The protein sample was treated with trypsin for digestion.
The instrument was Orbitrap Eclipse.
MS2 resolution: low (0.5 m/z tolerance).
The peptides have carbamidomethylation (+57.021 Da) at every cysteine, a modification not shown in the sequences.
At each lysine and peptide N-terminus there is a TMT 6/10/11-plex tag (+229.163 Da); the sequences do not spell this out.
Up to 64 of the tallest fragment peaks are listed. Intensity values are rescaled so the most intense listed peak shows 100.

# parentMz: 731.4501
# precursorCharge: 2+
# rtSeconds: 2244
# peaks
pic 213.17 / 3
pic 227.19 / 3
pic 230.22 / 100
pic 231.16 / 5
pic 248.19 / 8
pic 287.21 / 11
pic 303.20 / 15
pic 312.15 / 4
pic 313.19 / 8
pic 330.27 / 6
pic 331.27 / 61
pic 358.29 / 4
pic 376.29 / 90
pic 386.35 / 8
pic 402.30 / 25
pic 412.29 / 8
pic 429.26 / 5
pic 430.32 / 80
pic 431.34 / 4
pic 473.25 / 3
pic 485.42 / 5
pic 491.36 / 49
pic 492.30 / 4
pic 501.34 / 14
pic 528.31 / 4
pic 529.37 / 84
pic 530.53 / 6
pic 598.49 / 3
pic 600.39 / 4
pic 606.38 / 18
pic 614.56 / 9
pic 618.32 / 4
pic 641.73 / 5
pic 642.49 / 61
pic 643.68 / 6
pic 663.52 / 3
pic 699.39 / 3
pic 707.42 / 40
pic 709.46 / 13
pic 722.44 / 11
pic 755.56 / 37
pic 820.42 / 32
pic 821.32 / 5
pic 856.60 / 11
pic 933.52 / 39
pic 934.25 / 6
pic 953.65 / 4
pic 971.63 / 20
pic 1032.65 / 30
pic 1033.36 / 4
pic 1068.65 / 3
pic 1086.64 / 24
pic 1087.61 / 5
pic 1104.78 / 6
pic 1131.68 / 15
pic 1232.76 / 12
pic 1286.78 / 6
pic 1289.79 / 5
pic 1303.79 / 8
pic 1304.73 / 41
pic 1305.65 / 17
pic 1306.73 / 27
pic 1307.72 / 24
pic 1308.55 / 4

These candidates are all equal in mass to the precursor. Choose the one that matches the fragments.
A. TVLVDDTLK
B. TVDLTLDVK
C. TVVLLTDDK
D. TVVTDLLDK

Answer: C
b and y ion matches: 8 for A, 7 for B, 16 for C and 10 for D.

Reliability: 99%
Peak assignments: 376.29 (y1), 491.36 (y2), 606.38 (y3), 707.42 (y4), 820.42 (y5), 933.52 (y6), 1032.65 (y7), 1131.68 (y8), 331.27 (b1), 430.32 (b2), 529.37 (b3), 642.49 (b4), 755.56 (b5), 856.60 (b6), 971.63 (b7), 1086.64 (b8), 358.29 (y1-H2O), 473.25 (y2-H2O), 412.29 (b2-H2O), 953.65 (b7-H2O), 1068.65 (b8-H2O), 303.20 (a1), 402.30 (a2), 501.34 (a3), 614.56 (a4), 722.44 (parent-H2O++), 431.34 (b2 13C), 492.30 (y2 13C), 530.53 (b3 13C), 643.68 (b4 13C), 821.32 (y5 13C), 1087.61 (b8 13C)